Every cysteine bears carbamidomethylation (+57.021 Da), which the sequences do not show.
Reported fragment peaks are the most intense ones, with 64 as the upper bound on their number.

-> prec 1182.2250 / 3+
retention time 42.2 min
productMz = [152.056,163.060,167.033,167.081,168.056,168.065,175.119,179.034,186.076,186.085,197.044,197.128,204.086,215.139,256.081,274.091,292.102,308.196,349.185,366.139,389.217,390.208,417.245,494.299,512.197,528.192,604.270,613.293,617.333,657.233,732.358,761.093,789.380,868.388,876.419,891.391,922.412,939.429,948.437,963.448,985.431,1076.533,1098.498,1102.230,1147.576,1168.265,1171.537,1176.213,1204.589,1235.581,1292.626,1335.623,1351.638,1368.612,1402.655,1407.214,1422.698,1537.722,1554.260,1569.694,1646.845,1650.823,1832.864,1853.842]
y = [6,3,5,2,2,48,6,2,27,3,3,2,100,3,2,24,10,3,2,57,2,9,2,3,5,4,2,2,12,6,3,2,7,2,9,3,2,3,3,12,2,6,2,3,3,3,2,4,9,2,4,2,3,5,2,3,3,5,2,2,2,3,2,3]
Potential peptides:
1) M(ox)TGGLQTYASDQVQNNGLIDAFGALSSGN(deam)GAVSQR 99%
Precursor mass error: -0.1 ppm | Cleavages seen: 17 of 34 | Precursor neutral mass: 3543.653 Da | Order not shown by the fragments: M1-Q6, T7-Y8, S10-V13, Q14-L18, A21-F22, G30-V32, S33-Q34
Peaks accounted for:
175.119 y(1)+
389.217 internal-FGAL
390.208 y(3)+
604.270 b(6)+
617.333 y(6)+
732.358 y(7)+
789.380 y(8)+
868.388 b(8)+
876.419 y(9)+
939.429 b(9)+
963.448 y(10)+
1076.533 y(11)+
1147.576 y(12)+
1176.213 precursor-H2O+++
1204.589 y(13)+
1368.612 b(13)+
1422.698 y(15)+
1537.722 y(16)+
1650.823 y(17)+

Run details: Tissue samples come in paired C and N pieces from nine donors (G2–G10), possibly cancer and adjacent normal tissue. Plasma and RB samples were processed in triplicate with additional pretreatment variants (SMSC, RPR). Proteins were subjected to digestion with trypsin. Note that fragmentation was by HCD.